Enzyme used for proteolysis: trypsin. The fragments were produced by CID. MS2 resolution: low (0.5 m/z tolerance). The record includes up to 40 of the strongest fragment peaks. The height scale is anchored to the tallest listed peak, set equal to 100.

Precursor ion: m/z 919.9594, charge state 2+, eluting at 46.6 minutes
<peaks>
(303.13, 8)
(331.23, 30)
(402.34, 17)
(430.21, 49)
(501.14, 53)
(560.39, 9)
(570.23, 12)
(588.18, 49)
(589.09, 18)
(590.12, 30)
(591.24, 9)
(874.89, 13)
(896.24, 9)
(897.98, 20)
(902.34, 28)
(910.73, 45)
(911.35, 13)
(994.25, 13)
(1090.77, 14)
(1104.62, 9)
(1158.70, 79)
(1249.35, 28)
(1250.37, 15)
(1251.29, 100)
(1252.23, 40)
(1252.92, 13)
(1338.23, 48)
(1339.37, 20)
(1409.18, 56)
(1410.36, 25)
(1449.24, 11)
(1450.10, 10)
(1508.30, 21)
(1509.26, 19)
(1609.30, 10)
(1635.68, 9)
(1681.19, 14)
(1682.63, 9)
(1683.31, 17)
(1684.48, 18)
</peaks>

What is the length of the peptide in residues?
15 residues in total.

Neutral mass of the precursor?
By the relation M = (m/z − 1.00728) × 2, M is 1837.904 Da.

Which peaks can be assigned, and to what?
  303.13 y2 or a1
  331.23 b1
  430.21 b2
  501.14 b3
  570.23 b4-H2O
  588.18 b4
  589.09 b4 M+1
  590.12 y5
  591.24 y5 M+1
  910.73 precursor-H2O(2+)
  994.25 y9
  1249.35 b10
  1250.37 b10 M+1
  1251.29 y11
  1252.23 y11 M+1
  1338.23 y12
  1339.37 y12 M+1
  1409.18 y13
  1410.36 y13 M+1
  1508.30 y14
  1509.26 y14 M+1

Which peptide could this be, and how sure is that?
  [TMT6plex]-TVASPC[Carbamidomethyl]SSTESLSQR (confidence 0.99)